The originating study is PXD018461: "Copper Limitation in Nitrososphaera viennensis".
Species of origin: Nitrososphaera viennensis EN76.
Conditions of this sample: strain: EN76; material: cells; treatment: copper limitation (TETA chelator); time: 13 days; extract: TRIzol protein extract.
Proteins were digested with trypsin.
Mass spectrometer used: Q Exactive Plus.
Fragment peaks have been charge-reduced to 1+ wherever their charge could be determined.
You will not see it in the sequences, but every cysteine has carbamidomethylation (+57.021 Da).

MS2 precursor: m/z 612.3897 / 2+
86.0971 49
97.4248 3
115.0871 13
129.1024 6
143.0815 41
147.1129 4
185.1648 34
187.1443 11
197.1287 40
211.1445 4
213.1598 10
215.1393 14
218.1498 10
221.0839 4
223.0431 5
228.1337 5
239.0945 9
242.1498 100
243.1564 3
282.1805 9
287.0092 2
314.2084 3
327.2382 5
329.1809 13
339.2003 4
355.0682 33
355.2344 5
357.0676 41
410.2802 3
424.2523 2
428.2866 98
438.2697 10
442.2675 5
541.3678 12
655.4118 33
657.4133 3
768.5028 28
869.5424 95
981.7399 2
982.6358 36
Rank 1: AAVITINLPLAK
Probability correct: 99%
Alternatives: nothing close
Mods: none
Elemental formula: C57H102N14O15
Theoretical neutral mass: 1222.7649 Da
Precursor error: -0.1 ppm
Share of listed intensity explained: 86%
Order not shown by the fragments: P9-L10
Assignments: b(3) 242.1498; y(4) 428.2866; y(8) 869.5424; imm(L/I) 86.0971; b(2) 143.0815; int IT-H2O 197.1287; y(9) 982.6358; int VI-CO 185.1648; y(6) 655.4118; y(7) 768.5028; int IT 215.1393; int TIN 329.1809; a(2) 115.0871; y(5) 541.3678; int IT-CO 187.1443; y(2) 218.1498; b(5)-H2O 438.2697; int VI 213.1598; int PLA 282.1805; y(1)-H2O 129.1024; a(4) 327.2382; b(4) 355.2344; int ITIN 442.2675; int IN 228.1337; y(1) 147.1129; int LP 211.1445; y(3)-NH3 314.2084